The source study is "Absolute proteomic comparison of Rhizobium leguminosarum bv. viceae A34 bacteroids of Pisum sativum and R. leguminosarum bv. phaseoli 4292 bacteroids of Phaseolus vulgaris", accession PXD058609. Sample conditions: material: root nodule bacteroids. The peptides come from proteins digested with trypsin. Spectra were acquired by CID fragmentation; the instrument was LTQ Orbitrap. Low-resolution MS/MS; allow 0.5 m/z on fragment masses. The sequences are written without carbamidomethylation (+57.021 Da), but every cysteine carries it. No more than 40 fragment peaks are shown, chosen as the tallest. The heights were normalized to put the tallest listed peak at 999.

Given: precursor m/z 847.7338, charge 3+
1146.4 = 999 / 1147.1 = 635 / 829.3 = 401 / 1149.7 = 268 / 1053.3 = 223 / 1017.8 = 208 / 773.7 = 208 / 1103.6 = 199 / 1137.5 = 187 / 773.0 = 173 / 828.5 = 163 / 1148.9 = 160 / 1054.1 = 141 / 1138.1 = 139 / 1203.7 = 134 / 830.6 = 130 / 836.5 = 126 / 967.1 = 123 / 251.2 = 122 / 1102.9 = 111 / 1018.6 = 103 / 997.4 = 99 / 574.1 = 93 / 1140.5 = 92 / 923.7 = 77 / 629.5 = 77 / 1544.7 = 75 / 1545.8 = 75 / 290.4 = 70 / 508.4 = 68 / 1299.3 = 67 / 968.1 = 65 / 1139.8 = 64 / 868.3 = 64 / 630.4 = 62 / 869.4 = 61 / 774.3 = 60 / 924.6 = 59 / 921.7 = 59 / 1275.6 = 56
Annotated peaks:
574.1 → y10++
1275.6 → y11 +E
1544.7 → y14 +PGD
773.0 → y14++
923.7 → y17++ +GDE
967.1 → y18++ +S
1017.8 → y19++ +T
1053.3 → y20++ +A
1102.9 → y21++ +V
251.2 → b2 +HL
508.4 → b5 +SVA
868.3 → b9
997.4 → b10 +E
1148.9 → b22++
828.5 → y15-H2O++
1137.5 → y22-NH3++ or y22-H2O++
1146.4 → y10 or y22++
1545.8 → y14 isotope
Proposed peptide: HLSVATSGDEPGDEPKALSECDVK
Reliability: secure
Modifications: only the fixed ones
Theoretical neutral mass: 2540.1701 Da
Error: +3.7 ppm
Cleavages seen: 11 of 23
Protein match: Nitrogenase molybdenum-iron protein alpha chain (GGE66_006888, A0A7X0A164)
Organism: Rhizobium leguminosarum
Observed mass: 2540.180 Da